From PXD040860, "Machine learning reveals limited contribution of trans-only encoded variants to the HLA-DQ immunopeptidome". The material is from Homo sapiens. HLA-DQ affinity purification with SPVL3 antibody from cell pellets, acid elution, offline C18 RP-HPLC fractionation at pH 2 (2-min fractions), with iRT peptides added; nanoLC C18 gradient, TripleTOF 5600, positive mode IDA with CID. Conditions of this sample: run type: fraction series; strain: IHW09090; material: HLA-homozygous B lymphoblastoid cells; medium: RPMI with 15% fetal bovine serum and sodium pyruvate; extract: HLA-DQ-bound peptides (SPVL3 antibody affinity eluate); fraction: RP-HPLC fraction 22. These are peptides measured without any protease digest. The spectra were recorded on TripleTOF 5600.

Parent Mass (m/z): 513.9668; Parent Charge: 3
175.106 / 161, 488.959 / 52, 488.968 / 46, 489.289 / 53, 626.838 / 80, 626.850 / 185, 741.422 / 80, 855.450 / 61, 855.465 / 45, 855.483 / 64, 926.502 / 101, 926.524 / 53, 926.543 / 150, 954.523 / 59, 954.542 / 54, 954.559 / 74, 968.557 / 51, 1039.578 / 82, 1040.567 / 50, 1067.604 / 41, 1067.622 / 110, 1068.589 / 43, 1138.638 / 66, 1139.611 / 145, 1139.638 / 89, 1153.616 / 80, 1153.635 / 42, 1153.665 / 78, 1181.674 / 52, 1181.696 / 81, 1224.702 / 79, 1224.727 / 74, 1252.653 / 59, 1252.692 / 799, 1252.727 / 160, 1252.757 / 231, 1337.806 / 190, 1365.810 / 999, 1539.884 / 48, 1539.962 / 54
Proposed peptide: DRKEVLGGVIAGGLVG, probability 90%
Elemental formula: C67H118N20O21
Error: +0.3 ppm
Bonds covered: 7 of 15
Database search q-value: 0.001
From protein: Syndecan-1 (SDC1, P18827)
Neutral mass: 1538.879 Da
Residues whose order the peaks leave open: D1-L6, V15-G16
Ions assigned:
  175.106 y2
  741.422 b6
  855.465 b8
  954.542 b9
  1067.622 b10
  1138.638 b11
  1252.692 b13
  626.850 b13++
  1365.810 b14
  926.543 a9
  1224.702 a13
  1539.884 p
  1139.638 b11 iso1